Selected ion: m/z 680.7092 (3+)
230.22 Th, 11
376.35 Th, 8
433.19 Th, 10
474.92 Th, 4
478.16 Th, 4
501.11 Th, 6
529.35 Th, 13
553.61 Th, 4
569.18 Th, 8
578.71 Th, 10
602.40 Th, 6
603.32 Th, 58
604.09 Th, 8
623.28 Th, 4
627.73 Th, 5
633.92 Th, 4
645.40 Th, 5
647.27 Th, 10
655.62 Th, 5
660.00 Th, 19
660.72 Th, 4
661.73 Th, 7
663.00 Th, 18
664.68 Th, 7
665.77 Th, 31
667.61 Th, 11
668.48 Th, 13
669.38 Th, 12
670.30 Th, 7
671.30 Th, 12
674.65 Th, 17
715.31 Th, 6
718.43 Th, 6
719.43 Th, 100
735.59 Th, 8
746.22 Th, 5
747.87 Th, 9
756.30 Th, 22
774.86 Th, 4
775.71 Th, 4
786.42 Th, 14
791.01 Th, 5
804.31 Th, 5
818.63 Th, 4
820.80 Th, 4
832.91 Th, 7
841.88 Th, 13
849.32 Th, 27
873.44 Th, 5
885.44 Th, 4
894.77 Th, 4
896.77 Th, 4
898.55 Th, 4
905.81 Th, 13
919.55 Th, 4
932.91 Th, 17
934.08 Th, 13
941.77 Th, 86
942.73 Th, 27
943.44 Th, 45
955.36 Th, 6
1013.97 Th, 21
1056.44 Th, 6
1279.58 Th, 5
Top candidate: (+229.16)-LGEWAVVTGGTDGIGK(+229.16) with a sodium ion in place of a proton (+21.982 Da) (unlocalised) (0.90)
Identified fragments:
mz,ion
376.35,y1
433.19,y2
478.16,y8^2
578.71,y10^2
603.32,y4
674.65,prec-H2O^3
715.31,b4
719.43,b12^2
756.30,y13^2
786.42,b5
804.31,b14^2
832.91,b15^2
849.32,y15^2
885.44,b6
898.55,y7
955.36,y8
1056.44,y9

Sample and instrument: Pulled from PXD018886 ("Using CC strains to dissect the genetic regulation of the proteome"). Species sampled: Mus musculus. Liver lysed in urea/EPPS, reduced, alkylated, Lys-C/trypsin digested, TMT11plex labelled with pooled reference channel, basic pH reversed-phase fractionation (12 of 24 fractions), nanoLC on Accucore C18, Orbitrap Fusion Lumos SPS-MS3. Recorded for this sample: material: liver; strain: Collaborative Cross inbred strains (mixed); mixed: 10 Collaborative Cross mice of both sexes plus pooled reference channel. Proteins were proteolysed with trypsin. Acquired on Orbitrap Fusion Lumos with CID. Expect fragment mass errors of up to 0.5 m/z.